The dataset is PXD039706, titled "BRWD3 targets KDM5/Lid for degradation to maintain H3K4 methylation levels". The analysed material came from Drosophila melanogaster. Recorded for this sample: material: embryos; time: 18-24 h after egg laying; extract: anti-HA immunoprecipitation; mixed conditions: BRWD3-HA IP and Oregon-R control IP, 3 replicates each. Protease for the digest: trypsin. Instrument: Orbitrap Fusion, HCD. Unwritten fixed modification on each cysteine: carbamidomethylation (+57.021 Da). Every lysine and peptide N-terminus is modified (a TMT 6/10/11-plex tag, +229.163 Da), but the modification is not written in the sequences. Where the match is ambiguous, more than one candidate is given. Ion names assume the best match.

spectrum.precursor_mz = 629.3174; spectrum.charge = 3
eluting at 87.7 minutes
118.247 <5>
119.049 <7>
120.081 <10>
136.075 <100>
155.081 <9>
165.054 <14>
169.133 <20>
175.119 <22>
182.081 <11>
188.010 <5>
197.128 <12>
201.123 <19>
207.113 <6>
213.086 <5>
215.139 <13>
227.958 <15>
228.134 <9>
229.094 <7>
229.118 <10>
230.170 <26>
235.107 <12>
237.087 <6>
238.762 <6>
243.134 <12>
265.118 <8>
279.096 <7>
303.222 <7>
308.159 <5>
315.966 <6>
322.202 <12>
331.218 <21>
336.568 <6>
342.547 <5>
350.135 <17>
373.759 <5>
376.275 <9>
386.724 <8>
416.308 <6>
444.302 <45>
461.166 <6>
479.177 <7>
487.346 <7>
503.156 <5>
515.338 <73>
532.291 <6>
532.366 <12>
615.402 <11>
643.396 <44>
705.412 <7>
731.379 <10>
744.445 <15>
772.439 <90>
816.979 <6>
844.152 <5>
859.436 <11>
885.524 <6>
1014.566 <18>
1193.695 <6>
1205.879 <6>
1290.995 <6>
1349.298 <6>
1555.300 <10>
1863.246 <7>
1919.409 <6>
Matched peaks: 136.075 Y immonium | 772.439 b(5) | 515.338 b(3) | 444.302 b(2) | 643.396 b(4) | 230.170 whole tag | 331.218 b(1) | 201.123 int. DL-CO | 1014.566 b(7) | 350.135 int. YAD | 744.445 a(5) | 215.139 int. EL-CO | 235.107 int. YA | 243.134 int. EL | 182.081 y(1) | 615.402 a(4) | 229.118 int. DL | 228.134 int. LN | 487.346 a(3) | 303.222 a(1) | 479.177 int. EYAD | 279.096 y(2)-NH3 | 229.094 int. NN | 207.113 int. YA-CO | 885.524 b(6) | 416.308 a(2)
Assignment: TIAQELEYADLNNY (confidence 99%)
Formula: C81[13C]4H129N18[15N]O29; Theoretical neutral mass: 1884.9308 Da; Mass error: -0.2 ppm; Matched intensity: 65%; Cleavages seen: 8 of 13; Protein match: MIP08601p (Tm1-RA, C1C3D3); Location: 236-249; Order taken from the database: Y8-N13